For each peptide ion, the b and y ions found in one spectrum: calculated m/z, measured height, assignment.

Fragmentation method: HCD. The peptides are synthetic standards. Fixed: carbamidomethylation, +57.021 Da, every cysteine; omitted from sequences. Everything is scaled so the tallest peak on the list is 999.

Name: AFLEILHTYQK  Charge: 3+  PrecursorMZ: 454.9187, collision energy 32
BEGIN PEAKS
147.113: 130 y1
219.113: 999 b2
275.171: 50 y2
332.197: 10 b3
338.674: 110 y5^2+
395.216: 80 y6^2+
438.235: 80 y3
451.758: 120 y7^2+
516.280: 130 y8^2+
539.282: 200 y4
572.822: 180 y9^2+
646.356: 20 y10^2+
676.341: 300 y5
789.425: 220 y6
902.509: 160 y7
1031.552: 80 y8
END PEAKS

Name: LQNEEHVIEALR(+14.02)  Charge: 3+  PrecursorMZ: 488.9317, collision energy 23
BEGIN PEAKS
189.135: 40 y1
242.150: 150 b2
302.219: 10 y2
373.256: 20 y3
376.172: 50 b6^2+
425.706: 60 b7^2+
426.259: 20 y7^2+
482.248: 40 b8^2+
490.780: 20 y8^2+
502.298: 90 y4
555.301: 50 y9^2+
612.323: 999 y10^2+
615.382: 110 y5
676.352: 270 y11^2+
714.451: 20 y6
751.337: 40 b6
END PEAKS

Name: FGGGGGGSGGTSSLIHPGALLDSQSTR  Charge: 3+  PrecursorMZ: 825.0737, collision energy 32
BEGIN PEAKS
175.119: 50 y1
205.097: 200 b2
262.119: 110 b3
276.167: 10 y2
319.140: 70 b4
363.199: 20 y3
376.162: 40 b5
433.183: 20 b6
490.204: 20 b7
491.257: 10 y4
572.801: 230 y11^2+
577.237: 30 b8
578.289: 380 y5
641.331: 170 y12^2+
665.313: 30 b16^2+
693.316: 110 y6
697.873: 20 y13^2+
754.415: 60 y14^2+
792.327: 10 b11
797.931: 60 y15^2+
806.400: 110 y7
841.447: 120 y16^2+
891.971: 70 y17^2+
919.484: 70 y8
920.482: 190 y18^2+
948.992: 300 y19^2+
990.521: 50 y9
992.508: 160 y20^2+
1021.019: 140 y21^2+
1047.543: 130 y10
1049.530: 160 y22^2+
1078.041: 110 y23^2+
1079.475: 30 b14
1106.551: 50 y24^2+
1135.062: 40 y25^2+
1144.596: 999 y11
1163.573: 70 y26^2+
1192.559: 30 b15
1281.655: 250 y12
1329.618: 20 b16
1394.739: 50 y13
1594.855: 10 y15
END PEAKS

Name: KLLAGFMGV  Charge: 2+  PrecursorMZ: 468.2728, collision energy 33
BEGIN PEAKS
118.086: 480 y1
175.108: 999 y2
242.186: 50 b2
306.148: 170 y3
355.270: 110 b3
426.307: 80 b4
483.329: 140 b5
630.397: 779 b6
761.438: 260 b7
818.459: 190 b8
END PEAKS

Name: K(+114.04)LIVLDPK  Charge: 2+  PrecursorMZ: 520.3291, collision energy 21
BEGIN PEAKS
244.166: 999 y2
356.229: 90 b2
359.193: 30 y3
469.313: 110 b3
472.277: 30 y4
568.382: 60 b4
571.345: 90 y5
681.466: 40 b5
684.429: 140 y6
796.493: 689 b6
END PEAKS

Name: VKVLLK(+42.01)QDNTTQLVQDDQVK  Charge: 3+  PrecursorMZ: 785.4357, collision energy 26
BEGIN PEAKS
147.113: 180 y1
228.171: 170 b2
416.214: 70 y7^2+
489.267: 60 y4
540.824: 50 b9^2+
553.407: 150 b5
591.348: 90 b10^2+
604.294: 260 y5
641.872: 60 b11^2+
705.901: 210 b12^2+
723.513: 240 b6
732.352: 699 y6
762.443: 160 b13^2+
831.421: 999 y7
901.450: 50 y15^2+
944.505: 569 y8
1072.563: 300 y9
1173.611: 200 y10
1181.689: 80 b10
1274.659: 60 y11
END PEAKS

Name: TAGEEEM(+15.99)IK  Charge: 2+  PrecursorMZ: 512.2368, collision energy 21
BEGIN PEAKS
147.113: 30 y1
173.092: 549 b2
230.114: 50 b3
260.197: 10 y2
359.156: 60 b4
407.232: 20 y3
426.194: 70 y7^2+
461.713: 110 y8^2+
488.199: 20 b5
536.275: 60 y4
665.317: 160 y5
794.360: 60 y6
851.382: 999 y7
877.361: 20 b8
922.419: 60 y8
END PEAKS